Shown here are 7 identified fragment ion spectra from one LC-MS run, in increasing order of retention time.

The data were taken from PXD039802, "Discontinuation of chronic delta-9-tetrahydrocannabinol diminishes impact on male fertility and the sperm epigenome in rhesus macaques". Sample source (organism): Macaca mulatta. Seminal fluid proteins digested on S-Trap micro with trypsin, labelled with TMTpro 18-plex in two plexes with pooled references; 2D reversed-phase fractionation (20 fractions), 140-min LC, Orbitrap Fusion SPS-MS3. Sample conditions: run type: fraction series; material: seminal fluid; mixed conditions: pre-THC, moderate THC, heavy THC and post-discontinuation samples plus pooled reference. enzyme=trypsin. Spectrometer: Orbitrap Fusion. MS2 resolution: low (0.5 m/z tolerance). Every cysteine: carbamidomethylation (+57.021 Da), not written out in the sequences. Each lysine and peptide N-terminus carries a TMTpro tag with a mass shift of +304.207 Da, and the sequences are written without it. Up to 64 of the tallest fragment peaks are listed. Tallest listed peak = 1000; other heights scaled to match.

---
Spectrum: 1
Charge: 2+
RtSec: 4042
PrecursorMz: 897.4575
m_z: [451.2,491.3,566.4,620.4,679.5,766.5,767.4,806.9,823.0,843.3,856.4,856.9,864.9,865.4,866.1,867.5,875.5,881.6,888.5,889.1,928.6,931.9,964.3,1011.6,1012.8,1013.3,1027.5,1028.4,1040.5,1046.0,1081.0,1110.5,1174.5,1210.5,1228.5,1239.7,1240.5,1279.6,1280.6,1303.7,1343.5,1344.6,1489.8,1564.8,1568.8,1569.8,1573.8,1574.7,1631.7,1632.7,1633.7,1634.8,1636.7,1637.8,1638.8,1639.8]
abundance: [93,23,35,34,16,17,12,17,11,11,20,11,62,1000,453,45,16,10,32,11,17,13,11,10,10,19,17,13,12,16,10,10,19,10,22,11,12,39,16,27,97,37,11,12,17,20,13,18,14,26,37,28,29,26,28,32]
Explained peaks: {"y1 +K": 451.2, "y2 +D": 566.4, "y3 +I": 679.5, "y5 +TS": 867.5, "y8 +EM(+15.99)C": 1303.7, "b1 +W": 491.3, "b2 +E": 620.4, "b7": 1228.5, "b8 +D": 1343.5, "precursor-H2O(2+)": 888.5, "b8 isotope": 1344.6}
Ranking: {"WEM(+15.99)CTSIDK": "90%"}

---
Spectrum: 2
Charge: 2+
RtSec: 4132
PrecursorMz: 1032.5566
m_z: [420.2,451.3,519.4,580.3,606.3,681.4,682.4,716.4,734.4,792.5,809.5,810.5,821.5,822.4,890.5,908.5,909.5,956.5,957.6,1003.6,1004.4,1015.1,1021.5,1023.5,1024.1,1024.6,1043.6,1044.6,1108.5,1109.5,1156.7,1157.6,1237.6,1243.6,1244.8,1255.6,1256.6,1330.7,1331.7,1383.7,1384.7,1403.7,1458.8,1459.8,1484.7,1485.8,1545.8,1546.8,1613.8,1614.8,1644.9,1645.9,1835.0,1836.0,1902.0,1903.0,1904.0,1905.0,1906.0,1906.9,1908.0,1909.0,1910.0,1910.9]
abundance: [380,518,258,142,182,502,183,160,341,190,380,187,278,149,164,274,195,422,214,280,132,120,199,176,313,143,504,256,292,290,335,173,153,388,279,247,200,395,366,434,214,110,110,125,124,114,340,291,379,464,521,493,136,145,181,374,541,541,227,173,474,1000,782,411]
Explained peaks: {"y1 +K": 451.3, "y2 +E": 580.3, "y3 +T": 681.4, "y4 +Q": 809.5, "y5 +F": 956.5, "y6 +S": 1043.6, "y7 +L": 1156.7, "y8 +S": 1243.6, "y9 +S": 1330.7, "y10 +Q": 1458.8, "y11 +S": 1545.8, "y12 +V": 1644.9, "b1 +D": 420.2, "b2 +V": 519.4, "b3 +S": 606.3, "b4 +Q": 734.4, "b5 +S": 821.5, "b6 +S": 908.5, "b7 +L": 1021.5, "b8 +S": 1108.5, "b9 +F": 1255.6, "b10 +Q": 1383.7, "b11 +T": 1484.7, "b12 +E": 1613.8, "y4-NH3": 792.5, "b4-H2O": 716.4, "b6-H2O": 890.5, "b7-H2O": 1003.6, "b9-H2O": 1237.6, "precursor-H2O(2+)": 1023.5, "y3 isotope": 682.4, "y4 isotope": 810.5, "b5 isotope": 822.4, "b6 isotope": 909.5, "y5 isotope": 957.6, "b7-H2O isotope": 1004.4, "y6 isotope": 1044.6, "y7 isotope": 1157.6, "y8 isotope": 1244.8, "b9 isotope": 1256.6, "y9 isotope": 1331.7, "b10 isotope": 1384.7, "y10 isotope": 1459.8, "b11 isotope": 1485.8, "y11 isotope": 1546.8, "b12 isotope": 1614.8, "y12 isotope": 1645.9}
Ranking: {"DVSQSSLSFQTEK": "99%"}

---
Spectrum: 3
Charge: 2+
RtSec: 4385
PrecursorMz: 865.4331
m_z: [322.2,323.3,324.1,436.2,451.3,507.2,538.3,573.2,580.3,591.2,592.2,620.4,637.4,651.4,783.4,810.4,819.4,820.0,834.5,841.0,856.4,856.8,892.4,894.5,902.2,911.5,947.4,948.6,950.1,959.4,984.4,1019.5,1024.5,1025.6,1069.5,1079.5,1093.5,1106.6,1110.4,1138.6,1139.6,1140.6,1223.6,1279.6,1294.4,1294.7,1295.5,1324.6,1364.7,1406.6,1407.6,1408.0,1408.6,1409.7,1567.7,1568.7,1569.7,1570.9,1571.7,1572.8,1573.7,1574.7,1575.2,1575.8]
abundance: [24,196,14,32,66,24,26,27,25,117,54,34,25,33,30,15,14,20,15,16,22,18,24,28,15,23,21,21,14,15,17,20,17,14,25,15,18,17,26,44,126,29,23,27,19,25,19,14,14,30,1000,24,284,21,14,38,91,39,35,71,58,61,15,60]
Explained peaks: {"y4": 591.2, "y7 +QLD": 947.4, "y8 +Y": 1110.4, "y9 +L": 1223.6, "y10 +A": 1294.7, "b1 +M": 436.2, "b2 +A": 507.2, "b3 +L": 620.4, "b4 +Y": 783.4, "b5 +Q": 911.5, "b7 +LD": 1139.6, "y4-H2O": 573.2, "b5-NH3": 894.5, "precursor-H2O(2+)": 856.4, "y4 isotope": 592.2, "b7 isotope": 1140.6, "y10 isotope": 1295.5}
Ranking: {"MALYQLDQQCR": "90%"}

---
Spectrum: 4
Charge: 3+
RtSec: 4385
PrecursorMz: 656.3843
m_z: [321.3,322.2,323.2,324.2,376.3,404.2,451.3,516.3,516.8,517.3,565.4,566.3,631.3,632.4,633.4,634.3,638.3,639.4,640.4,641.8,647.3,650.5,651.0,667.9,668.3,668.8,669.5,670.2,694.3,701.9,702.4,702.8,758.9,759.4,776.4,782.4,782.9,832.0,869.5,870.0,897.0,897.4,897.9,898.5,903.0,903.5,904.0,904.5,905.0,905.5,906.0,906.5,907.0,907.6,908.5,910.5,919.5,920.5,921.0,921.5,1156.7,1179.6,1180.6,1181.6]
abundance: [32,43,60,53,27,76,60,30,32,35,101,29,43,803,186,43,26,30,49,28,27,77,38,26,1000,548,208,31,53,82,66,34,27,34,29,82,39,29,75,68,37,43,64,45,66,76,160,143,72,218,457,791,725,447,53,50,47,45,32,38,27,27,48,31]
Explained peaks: {"y1 +K": 451.3, "y2 +N": 565.4, "y3 +E": 694.3, "y9(2+)": 668.3, "y11(2+) +LD": 782.4, "b2 +VL": 517.3, "b3 +D": 632.4, "b5 +SG": 776.4, "b10(2+)": 701.9, "b11(2+) +N": 758.9, "y5-NH3": 919.5, "a1": 376.3, "y2 isotope": 566.3, "b3 isotope": 633.4}
Ranking: {"VLDSGVREIENK": "99%"}

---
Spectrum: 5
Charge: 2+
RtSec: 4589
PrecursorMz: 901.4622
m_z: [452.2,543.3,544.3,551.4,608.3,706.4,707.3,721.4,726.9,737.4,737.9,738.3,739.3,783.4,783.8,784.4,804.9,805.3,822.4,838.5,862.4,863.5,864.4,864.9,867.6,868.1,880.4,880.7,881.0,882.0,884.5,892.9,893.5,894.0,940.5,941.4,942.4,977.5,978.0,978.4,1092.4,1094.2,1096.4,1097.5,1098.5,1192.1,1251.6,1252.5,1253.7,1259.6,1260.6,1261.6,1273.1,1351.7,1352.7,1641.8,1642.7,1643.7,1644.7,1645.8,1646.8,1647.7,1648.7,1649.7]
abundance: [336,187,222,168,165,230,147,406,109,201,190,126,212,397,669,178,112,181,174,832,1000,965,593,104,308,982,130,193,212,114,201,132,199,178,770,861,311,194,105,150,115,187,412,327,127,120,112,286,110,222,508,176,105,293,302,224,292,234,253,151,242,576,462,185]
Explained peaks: {"y5": 543.3, "y6 +Y": 706.4, "y7 +V": 805.3, "y8 +G": 862.4, "y9 +D": 977.5, "y11 +CN": 1251.6, "b1 +F": 452.2, "b2 +V": 551.4, "b5 +CND": 940.5, "b7 +GV": 1096.4, "b8 +Y": 1259.6, "b7 isotope": 1097.5}
Ranking: {"FVCNDGVYPAISR": "99%"}

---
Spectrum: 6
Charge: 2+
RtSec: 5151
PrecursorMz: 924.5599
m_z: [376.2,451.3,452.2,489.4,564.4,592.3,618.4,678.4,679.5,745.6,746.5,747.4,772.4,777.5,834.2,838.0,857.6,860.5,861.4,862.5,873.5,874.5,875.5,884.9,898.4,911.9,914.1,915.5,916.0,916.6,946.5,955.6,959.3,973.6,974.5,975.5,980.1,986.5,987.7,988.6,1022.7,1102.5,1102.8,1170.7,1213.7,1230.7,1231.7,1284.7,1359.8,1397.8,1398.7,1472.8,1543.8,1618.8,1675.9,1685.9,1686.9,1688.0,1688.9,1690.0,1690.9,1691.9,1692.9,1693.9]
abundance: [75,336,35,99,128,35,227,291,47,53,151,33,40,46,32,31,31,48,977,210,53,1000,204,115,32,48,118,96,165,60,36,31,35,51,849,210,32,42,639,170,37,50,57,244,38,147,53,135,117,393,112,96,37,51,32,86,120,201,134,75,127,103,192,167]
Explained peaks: {"y1 +K": 451.3, "y2 +I": 564.4, "y3 +N": 678.4, "y4 +V": 777.5, "y5 +P": 874.5, "y6 +L": 987.7, "y7 +D": 1102.8, "y8 +Q": 1230.7, "y9 +E": 1359.8, "y10 +L": 1472.8, "b1 +A": 376.2, "b2 +L": 489.4, "b3 +E": 618.4, "b4 +Q": 746.5, "b5 +D": 861.4, "b6 +L": 974.5, "b8 +PV": 1170.7, "b9 +N": 1284.7, "b10 +I": 1397.8, "y5-NH3": 857.6, "y8-NH3": 1213.7, "a6": 946.5, "precursor-H2O(2+)": 915.5, "y1 isotope": 452.2, "y3 isotope": 679.5, "b4 isotope": 747.4, "b5 isotope": 862.5, "y5 isotope": 875.5, "b6 isotope": 975.5, "y6 isotope": 988.6, "y8 isotope": 1231.7, "b10 isotope": 1398.7}
Ranking: {"ALEQDLPVNIK": "99%"}

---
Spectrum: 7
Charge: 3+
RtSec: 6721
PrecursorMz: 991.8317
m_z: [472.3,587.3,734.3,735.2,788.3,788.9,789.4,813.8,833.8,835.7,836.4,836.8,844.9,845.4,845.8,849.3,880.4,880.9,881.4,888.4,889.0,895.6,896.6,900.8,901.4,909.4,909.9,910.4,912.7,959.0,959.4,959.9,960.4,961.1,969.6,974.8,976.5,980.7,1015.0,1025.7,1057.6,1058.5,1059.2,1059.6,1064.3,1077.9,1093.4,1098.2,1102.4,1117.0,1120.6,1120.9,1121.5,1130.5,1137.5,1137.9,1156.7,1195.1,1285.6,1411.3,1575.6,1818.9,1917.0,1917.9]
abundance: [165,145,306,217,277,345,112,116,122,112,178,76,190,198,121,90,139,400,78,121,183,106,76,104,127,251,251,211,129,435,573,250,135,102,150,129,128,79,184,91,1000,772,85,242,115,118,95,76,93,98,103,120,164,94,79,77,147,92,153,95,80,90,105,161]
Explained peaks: {"y4": 472.3, "y5 +D": 587.3, "y6 +F": 734.3, "y9 +PLI": 1057.6, "y10 +V": 1156.7, "y11 +E": 1285.6, "b10": 1575.6, "b10(2+)": 788.3, "b11(2+) +I": 845.4, "b12(2+) +E": 909.9, "b13 +V": 1917.0, "b13(2+)": 959.0, "b15(2+) +PL": 1064.3, "b16(2+) +I": 1120.9, "y9 isotope": 1058.5}
Ranking: {"QEYSENNENYIEVPLIFDPVTR": "90%"}